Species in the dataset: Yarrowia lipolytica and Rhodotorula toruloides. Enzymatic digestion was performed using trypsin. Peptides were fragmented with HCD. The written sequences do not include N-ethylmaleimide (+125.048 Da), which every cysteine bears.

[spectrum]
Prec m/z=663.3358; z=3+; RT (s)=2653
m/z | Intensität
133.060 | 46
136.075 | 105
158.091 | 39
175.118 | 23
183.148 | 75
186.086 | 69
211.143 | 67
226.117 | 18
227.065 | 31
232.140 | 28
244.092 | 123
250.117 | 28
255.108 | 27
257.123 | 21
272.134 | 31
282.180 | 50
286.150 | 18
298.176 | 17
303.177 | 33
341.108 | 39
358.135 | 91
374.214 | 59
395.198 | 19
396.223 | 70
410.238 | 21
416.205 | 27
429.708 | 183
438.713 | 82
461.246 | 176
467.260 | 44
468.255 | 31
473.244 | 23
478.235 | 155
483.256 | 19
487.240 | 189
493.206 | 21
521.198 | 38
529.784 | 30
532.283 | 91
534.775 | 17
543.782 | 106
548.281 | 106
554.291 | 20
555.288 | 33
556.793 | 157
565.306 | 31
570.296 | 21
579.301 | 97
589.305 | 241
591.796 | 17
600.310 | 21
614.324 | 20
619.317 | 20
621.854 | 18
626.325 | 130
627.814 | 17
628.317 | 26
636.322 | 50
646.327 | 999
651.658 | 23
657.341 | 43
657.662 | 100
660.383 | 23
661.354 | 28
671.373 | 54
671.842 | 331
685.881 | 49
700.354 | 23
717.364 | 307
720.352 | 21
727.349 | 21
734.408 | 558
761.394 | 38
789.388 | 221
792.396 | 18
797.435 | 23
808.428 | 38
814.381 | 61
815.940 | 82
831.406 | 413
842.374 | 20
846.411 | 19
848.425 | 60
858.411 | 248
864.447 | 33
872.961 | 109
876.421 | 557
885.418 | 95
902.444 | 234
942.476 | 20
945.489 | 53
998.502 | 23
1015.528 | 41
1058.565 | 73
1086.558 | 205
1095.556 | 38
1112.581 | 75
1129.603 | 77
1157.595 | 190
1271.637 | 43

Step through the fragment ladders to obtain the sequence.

Precursor (3+) at m/z 663.3358: neutral mass 1986.986 Da.

The y series goes from the C-terminus, and its starting value is water plus a proton (19.018):
y1 175.118: +156.100 = R
y2 232.140: +57.022 = G
y3 303.177: +71.037 = A
y4 374.214: +71.037 = A
y5 461.246: +87.032 = S
y6 532.283: +71.037 = A
y7 589.305: +57.022 = G
y8 646.327: +57.022 = G
y9 717.364: +71.037 = A
y10 831.406: +114.042 = N
y11 902.444: +71.038 = A
y12 1015.528: +113.084 = L/I
y13 1112.581: +97.053 = P
From the end of the y ladder to the whole peptide (MH+): 875.41 = an open gap

b series, reading in from the N-terminus, initial value a proton (1.007):
b2 272.134: +271.127 = a gap that could be D + R
b4 468.255: +196.121 = a gap that could be P + V
b5 555.288: +87.033 = S
b6 626.325: +71.037 = A
b7 789.388: +163.063 = Y
b8 876.421: +87.033 = S
b10 1086.558: +210.137 = a gap that could be L/I + P
b11 1157.595: +71.037 = A
b12 1271.637: +114.042 = N

That gives (271.127 Da)(196.121 Da)SAYSPLANAGGASAAGR; these steps do not settle the rest. Each L may be isoleucine.

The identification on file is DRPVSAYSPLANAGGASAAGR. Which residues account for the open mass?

271.127 = DR (calculated 271.128)
196.121 = PV (calculated 196.121)
Peptide mass: 1986.987 Da (calculated).

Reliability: confident
What each peak is:
imm. Y	136.08
y1-NH3+	158.09
y1+	175.12
internal-PL-CO	183.15
internal-AN	186.09
internal-PL	211.14
b4-NH3++	226.12
y2+	232.14
b2-NH3+	255.11
internal-ANA	257.12
b2+	272.13
internal-PLA	282.18
y3-NH3+	286.15
internal-SPL	298.18
y3+	303.18
y4+	374.21
b7++	395.20
internal-PLAN	396.22
y10++	416.21
b8-H2O++	429.71
b8++	438.71
y5+	461.25
internal-PLANA	467.26
b4+	468.26
b9-H2O++	478.24
b9++	487.24
y6+	532.28
b10-H2O++	534.78
b10++	543.78
y13-NH3++	548.28
b5+	555.29
y13++	556.79
b11-H2O++	570.30
b11++	579.30
y7+	589.31
y14-NH3++	591.80
y14++	600.31
b6+	626.33
b12-NH3++	627.81
y8-H2O+	628.32
b12++	636.32
y8+	646.33
precursor-NH3+++	657.66
b13++	671.84
b14++	700.35
y9+	717.36
b15-NH3++	720.35
a7+	761.39
b7+	789.39
y10-NH3+	814.38
y10+	831.41
a8+	848.43
b8-H2O+	858.41
b8+	876.42
y11-NH3+	885.42
y11+	902.44
y12-NH3+	998.50
y12+	1015.53
a10+	1058.57
b10+	1086.56
y13-NH3+	1095.56
y13+	1112.58
a11+	1129.60
b11+	1157.60
b12+	1271.64